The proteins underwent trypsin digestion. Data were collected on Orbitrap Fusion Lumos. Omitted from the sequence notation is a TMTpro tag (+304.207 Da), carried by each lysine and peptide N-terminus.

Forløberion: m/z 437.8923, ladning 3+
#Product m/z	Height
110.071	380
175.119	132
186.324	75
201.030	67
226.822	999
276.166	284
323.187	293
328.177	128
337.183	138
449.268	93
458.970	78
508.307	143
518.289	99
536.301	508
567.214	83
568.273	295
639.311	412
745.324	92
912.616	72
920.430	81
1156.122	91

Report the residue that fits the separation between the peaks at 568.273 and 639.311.
Delta = 71.038; match: alanine (A) (residue mass 71.037).

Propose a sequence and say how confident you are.
SGSHAYETR
Conf.: secure, 99%

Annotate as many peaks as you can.
mz,ion
110.07,Imm-H
175.12,y(1)
276.17,y(2)
328.18,b(4)-18^2+
337.18,b(4)^2+
449.27,b(2)
508.31,a(3)
518.29,b(3)-18
536.30,b(3)
568.27,y(4)
639.31,y(5)
920.43,y(8)

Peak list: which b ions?
b2, b3 and b4.

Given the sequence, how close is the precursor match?
Theory gives m/z 437.8919; the error is then +0.8 ppm.

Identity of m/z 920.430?
Identity of m/z 920.430: y(8) - the last 8 residues (GSHAYETR), charge 1+.